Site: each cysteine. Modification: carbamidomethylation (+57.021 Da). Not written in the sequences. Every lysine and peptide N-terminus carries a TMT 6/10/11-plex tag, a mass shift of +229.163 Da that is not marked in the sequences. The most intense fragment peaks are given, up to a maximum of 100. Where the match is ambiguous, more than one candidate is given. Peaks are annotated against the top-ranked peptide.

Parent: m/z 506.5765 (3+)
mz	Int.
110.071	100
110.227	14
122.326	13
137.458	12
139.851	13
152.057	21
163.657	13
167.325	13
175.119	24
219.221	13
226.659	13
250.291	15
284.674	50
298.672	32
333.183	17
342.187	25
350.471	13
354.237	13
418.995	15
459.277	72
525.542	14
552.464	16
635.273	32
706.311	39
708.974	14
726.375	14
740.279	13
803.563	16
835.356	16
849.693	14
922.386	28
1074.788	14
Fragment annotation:
imm H 110.071
y1 175.119
b4 2+ 298.672
b5-H2O 2+ 333.183
b5 2+ 342.187
b3 459.277
y7 635.273
y8 706.311
y9 835.356
y10 922.386
Leading candidate: ATGHSEAGSGSGDR
Match confidence: 90%
Other contenders: -
Modified residues: only the fixed ones
Chemical formula: C56[13C]4H97N20[15N]O25
Cleavages seen: 6 of 13
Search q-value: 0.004
Protein: Serine/threonine-protein kinase PAK 4 (Pak4, Q8BTW9)
Location: 138-151
Precursor neutral mass: 1516.708 Da
Order not shown by the fragments: A1-G3, G8-D13

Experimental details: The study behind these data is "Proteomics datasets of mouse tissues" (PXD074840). The biological material was derived from Mus musculus. Proteolysis was carried out with trypsin. Run on Orbitrap Exploris 240, fragmented with HCD.